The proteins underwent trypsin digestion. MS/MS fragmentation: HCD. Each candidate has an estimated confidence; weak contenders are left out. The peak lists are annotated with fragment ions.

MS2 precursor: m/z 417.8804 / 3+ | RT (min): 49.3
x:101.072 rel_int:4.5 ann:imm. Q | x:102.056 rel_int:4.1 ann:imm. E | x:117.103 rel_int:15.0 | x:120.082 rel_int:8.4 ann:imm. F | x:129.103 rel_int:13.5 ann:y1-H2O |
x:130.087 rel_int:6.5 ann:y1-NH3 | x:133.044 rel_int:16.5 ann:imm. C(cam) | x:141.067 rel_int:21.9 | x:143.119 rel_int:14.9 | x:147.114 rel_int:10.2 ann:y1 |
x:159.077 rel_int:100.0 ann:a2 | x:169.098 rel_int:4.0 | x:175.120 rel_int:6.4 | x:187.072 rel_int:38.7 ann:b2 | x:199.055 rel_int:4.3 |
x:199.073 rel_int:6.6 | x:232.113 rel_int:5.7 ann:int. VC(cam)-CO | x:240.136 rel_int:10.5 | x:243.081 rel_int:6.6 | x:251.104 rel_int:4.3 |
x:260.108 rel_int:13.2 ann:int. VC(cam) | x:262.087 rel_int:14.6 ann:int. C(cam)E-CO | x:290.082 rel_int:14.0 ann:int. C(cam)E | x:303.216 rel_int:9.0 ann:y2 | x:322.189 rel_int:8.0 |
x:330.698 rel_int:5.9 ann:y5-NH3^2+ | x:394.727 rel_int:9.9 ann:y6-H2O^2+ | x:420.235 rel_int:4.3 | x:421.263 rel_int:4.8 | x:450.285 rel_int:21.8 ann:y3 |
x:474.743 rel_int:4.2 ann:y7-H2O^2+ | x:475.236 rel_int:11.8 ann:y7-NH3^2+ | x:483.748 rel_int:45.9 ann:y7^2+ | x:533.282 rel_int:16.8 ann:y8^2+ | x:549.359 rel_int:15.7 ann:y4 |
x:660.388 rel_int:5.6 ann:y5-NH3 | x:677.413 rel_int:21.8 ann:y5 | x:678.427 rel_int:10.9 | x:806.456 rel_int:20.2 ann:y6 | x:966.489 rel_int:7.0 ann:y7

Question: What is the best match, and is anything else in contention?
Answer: DAVC(cam)EQVFRK, 99%

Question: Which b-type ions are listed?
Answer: b2.